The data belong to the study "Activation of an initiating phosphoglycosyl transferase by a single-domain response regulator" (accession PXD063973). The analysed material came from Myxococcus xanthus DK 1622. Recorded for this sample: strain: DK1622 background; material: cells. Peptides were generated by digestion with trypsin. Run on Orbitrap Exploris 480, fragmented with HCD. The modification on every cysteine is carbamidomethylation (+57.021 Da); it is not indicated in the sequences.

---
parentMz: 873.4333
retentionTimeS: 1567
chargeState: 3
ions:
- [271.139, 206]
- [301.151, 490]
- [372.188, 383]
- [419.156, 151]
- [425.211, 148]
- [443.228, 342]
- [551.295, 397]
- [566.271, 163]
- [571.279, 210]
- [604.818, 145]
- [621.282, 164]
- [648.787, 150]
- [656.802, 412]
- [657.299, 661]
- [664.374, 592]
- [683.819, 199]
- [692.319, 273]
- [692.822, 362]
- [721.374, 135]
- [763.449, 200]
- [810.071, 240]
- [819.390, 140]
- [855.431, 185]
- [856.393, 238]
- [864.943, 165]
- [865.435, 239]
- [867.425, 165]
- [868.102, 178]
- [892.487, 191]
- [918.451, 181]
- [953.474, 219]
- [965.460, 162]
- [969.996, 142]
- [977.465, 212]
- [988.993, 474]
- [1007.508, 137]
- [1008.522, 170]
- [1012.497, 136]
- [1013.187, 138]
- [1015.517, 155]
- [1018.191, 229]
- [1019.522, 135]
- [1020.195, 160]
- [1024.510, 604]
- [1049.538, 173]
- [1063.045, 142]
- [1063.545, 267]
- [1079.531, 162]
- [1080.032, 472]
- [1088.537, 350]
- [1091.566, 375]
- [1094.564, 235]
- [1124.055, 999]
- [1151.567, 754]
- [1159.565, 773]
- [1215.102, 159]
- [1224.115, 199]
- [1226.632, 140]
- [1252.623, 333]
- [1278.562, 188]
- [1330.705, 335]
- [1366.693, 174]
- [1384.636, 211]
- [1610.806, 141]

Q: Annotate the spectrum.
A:
| m/z | ion |
|---|---|
| 551.295 | y5 |
| 664.374 | y6 +L |
| 763.449 | y7 +V |
| 892.487 | y8 +E |
| 1007.508 | y9 +D |
| 1094.564 | y10 +S |
| 1151.567 | y11 +G |
| 1252.623 | y12 +T |
| 1610.806 | y16 |
| 953.474 | y19²⁺ +ASH |
| 988.993 | y20²⁺ +A |
| 1024.510 | y21²⁺ +A |
| 1088.537 | y22²⁺ +Q |
| 1124.055 | y23²⁺ +A |
| 1159.565 | y24²⁺ +A |
| 301.151 | b3 +TAQ |
| 372.188 | b4 +A |
| 443.228 | b5 +A |
| 571.279 | b6 +Q |
| 1366.693 | b15 |
| 865.435 | y17-H2O²⁺ |
| 1015.517 | y21-H2O²⁺ |
| 1079.531 | y22-H2O²⁺ |
| 1080.032 | y22-NH3²⁺ |
| 1215.102 | y25-NH3²⁺ |
| 425.211 | b5-H2O |
| 867.425 | precursor-H2O³⁺ |
| 271.139 | int AQA |

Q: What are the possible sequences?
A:
#1 TAQAAQAAASHTGSLTGSDEVLSAAFR, confident, 99%